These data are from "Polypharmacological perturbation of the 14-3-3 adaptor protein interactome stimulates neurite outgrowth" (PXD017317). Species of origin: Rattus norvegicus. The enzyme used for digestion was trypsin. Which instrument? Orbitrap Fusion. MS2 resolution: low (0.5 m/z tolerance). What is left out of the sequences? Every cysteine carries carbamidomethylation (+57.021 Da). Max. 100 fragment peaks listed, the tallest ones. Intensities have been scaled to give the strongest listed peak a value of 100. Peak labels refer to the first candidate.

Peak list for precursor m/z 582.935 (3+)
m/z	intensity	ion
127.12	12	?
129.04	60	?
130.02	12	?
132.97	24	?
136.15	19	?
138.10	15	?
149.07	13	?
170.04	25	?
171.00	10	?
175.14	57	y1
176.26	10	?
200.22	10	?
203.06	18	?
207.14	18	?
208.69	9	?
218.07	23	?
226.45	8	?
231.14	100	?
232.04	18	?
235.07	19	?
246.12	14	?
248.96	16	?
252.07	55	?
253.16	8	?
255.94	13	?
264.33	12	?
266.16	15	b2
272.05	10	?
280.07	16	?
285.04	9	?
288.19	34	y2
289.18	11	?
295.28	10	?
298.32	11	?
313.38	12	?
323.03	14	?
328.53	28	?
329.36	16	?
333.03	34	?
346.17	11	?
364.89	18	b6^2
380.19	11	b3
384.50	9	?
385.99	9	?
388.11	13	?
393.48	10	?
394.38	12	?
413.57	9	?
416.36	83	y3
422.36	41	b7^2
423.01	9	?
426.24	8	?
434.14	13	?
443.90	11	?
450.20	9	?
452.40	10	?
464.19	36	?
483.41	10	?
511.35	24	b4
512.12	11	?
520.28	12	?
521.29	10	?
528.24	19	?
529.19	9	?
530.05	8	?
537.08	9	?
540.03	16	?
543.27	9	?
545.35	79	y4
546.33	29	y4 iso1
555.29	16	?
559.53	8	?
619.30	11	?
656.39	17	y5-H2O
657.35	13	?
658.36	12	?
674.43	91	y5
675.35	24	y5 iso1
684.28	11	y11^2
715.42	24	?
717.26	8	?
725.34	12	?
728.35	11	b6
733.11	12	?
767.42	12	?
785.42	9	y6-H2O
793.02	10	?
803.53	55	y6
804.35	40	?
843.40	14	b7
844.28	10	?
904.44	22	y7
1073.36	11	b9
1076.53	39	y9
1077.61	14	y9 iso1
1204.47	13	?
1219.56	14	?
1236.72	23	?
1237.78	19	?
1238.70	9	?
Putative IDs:
1. KHNMCGDTEEEKIR (secure)
PTMs: only the fixed ones | Formula: C69H115N23O26S2 | Calculated mass: 1745.7825 Da | Organism: Rattus norvegicus | Neutral mass: 1745.783 Da | Residues the ladder does not order: K1-H2